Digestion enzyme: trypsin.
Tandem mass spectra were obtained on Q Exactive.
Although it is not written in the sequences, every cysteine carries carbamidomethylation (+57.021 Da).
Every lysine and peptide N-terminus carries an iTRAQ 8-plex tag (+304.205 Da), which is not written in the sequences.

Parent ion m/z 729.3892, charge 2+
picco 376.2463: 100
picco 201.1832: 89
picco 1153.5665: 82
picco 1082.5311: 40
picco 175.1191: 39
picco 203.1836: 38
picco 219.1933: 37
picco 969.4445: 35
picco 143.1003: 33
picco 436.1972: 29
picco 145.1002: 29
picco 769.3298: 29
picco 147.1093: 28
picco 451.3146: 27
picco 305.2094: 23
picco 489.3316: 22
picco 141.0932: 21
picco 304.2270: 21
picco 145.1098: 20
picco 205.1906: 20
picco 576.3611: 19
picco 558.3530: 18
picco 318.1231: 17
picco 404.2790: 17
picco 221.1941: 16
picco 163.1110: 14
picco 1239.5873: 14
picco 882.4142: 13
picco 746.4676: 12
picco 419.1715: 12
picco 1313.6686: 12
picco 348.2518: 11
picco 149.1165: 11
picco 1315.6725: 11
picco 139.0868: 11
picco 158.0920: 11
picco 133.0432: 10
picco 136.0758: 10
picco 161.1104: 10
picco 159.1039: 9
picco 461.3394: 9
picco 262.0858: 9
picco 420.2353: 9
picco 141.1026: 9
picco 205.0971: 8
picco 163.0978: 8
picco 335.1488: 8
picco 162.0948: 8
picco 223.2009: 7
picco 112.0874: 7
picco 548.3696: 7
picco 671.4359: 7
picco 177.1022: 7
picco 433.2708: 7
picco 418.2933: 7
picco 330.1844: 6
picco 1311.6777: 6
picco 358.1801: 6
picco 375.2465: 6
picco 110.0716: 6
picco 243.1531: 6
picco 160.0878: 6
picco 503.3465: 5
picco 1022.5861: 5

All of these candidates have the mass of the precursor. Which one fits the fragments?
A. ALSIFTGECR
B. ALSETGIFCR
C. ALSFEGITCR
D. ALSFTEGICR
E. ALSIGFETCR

E: ALSIGFETCR. Matched b and y ions by option: 9 for A, 8 for B, 10 for C, 8 for D and 12 for E.

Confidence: almost certain, 99%
Peaks accounted for: 112.09: imm. R-NH3; 133.04: imm. C(cam); 158.09: y1-NH3; 175.12: y1; 318.12: y2-NH3; 335.15: y2; 348.25: a1; 376.25: b1; 419.17: y3-NH3; 436.20: y3; 461.34: a2; 489.33: b2; 548.37: a3; 558.35: b3-H2O; 576.36: b3; 671.44: b4-H2O; 746.47: b5; 769.33: y6; 882.41: y7; 969.44: y8; 1022.59: b7; 1082.53: y9